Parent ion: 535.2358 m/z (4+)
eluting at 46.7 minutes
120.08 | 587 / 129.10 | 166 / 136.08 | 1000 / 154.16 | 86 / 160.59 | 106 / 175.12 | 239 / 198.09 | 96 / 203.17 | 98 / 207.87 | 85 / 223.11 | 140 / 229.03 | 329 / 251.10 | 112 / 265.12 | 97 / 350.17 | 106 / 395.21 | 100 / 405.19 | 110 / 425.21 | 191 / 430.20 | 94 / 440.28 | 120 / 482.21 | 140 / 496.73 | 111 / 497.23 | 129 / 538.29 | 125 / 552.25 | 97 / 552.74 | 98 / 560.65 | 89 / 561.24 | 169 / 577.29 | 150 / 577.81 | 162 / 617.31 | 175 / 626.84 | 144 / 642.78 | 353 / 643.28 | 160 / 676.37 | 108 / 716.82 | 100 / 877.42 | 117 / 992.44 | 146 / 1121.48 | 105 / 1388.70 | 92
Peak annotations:
imm. F 120.08
imm. Y 136.08
y1 175.12
b2-18 198.09
internal SY-28 223.11
internal SY 251.10
y3 425.21
b4 482.21
y8^2 496.73
y4 538.29
y9-18^2 552.25
y9-17^2 552.74
y9^2 561.24
y10^2 642.78
y7 877.42
y8 992.44
y9 1121.48
ID: SQHEPQFYEDSDHLSYR 0.99
Calculated mass: 2136.9137 Da
Precursor error: +0.2 ppm
Explained intensity: 58%
Backbone bonds with an ion: 8 of 16
Protein match: Regulating synaptic membrane exocytosis protein 2 (RIMS2, Q9UQ26)
Residues: 309-325
Taxon: Homo sapiens
Precursor neutral mass: 2136.914 Da
Residues whose order the peaks leave open: S1-E4, P5-F7, S11-H13, S15-Y16

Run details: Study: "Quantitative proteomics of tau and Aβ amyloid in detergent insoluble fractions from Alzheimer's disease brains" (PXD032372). The material is from Homo sapiens. Sample details: material: frontal cortex; clinical group: Alzheimer's disease. Digestion: trypsin. Measured on Orbitrap Eclipse (HCD).